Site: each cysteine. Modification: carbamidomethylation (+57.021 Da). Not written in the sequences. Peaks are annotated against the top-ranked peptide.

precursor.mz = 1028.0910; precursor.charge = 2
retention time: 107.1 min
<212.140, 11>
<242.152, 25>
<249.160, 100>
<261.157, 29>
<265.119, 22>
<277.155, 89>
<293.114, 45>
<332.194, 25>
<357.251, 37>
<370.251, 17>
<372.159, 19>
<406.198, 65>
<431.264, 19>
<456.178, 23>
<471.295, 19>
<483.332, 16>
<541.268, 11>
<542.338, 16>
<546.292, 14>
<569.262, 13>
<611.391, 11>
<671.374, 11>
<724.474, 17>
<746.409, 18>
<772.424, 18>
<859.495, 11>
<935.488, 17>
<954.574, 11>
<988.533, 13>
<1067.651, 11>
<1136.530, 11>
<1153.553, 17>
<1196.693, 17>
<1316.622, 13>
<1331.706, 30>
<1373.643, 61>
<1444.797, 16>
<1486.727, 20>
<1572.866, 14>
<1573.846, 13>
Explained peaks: y2 +NK = 261.157, y3 +A = 332.194, y4 +V = 431.264, y5 +D = 546.292, y7 +SL = 746.409, y8 +L = 859.495, y9 +E = 988.533, y12 +TEL = 1331.706, y13 +I = 1444.797, y14 +Q = 1572.866, b3 +KLQ = 370.251, b4 +I = 483.332, b5 +Q = 611.391, b6 +I = 724.474, b8 +TE = 954.574, b9 +L = 1067.651, b10 +E = 1196.693
Possible peptides:
#1 KLQIQITELELSLDVANK (prob. 0.99)
Theoretical neutral mass: 2054.1623 Da; Share of listed intensity explained: 30%; Bond coverage: 12 of 17; Precursor neutral mass: 2054.167 Da

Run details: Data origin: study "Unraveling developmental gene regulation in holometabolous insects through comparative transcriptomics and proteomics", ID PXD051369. This sample is of Bombyx mori origin. Experimental condition: material: whole animal; time: egg, freshly laid (white); stage: egg. Protein digestion was performed with trypsin. The mass spectrometer used was Orbitrap Exploris 480, with HCD as the fragmentation method.